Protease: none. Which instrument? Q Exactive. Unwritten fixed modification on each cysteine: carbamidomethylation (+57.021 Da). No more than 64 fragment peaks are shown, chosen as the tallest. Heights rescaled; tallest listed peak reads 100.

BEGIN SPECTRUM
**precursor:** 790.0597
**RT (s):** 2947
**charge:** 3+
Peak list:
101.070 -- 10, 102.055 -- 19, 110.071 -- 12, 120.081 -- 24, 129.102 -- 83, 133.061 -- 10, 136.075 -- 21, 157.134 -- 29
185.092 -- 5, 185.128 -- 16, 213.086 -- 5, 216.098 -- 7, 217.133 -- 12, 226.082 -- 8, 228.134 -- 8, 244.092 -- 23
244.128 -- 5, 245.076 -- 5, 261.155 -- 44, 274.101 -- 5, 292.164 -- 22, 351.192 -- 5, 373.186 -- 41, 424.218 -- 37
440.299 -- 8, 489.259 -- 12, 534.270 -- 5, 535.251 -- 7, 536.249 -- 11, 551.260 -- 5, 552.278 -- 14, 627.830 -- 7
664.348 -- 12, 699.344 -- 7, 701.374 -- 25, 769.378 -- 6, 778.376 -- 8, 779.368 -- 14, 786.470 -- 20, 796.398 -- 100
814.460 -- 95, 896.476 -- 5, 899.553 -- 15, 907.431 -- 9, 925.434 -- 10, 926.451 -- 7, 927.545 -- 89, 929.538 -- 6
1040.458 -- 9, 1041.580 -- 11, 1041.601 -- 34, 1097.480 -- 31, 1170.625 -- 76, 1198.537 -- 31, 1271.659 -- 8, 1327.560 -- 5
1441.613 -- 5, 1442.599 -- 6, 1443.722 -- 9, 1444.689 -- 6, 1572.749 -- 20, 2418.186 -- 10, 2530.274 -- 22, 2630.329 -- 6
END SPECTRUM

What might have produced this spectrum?
AIVRTCLLNETGDEPFQYKN [firm]

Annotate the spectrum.
Q immonium	101.070
E immonium	102.055
F immonium	120.081
y1	133.061
Y immonium	136.075
a2	157.134
b2	185.128
int NE-CO	216.098
int NE-H2O	226.082
int LN	228.134
int NE	244.092
y2-NH3	244.128
int DE	245.076
y2	261.155
int TGD	274.101
int YK	292.164
b6^2	351.192
int PFQ	373.186
y3	424.218
b4	440.299
y4-NH3	535.251
int PFQY	536.249
y4	552.278
b11-NH3^2	627.830
int PFQYK	664.348
y5	699.344
b6	701.374
b14-NH3^2	778.376
y6-NH3	779.368
y6	796.398
b7	814.460
a8	899.553
y7-H2O	907.431
y7	925.434
b8	927.545
y8	1040.458
b9	1041.580
y9	1097.480
b10	1170.625
y10	1198.537
b11	1271.659
y11	1327.560
y12	1441.613
b13	1443.722
b14	1572.749

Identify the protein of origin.
Glutamine synthetase (Glul, P15105), residues 354 to 373; it is shared, with other genes numbering 1.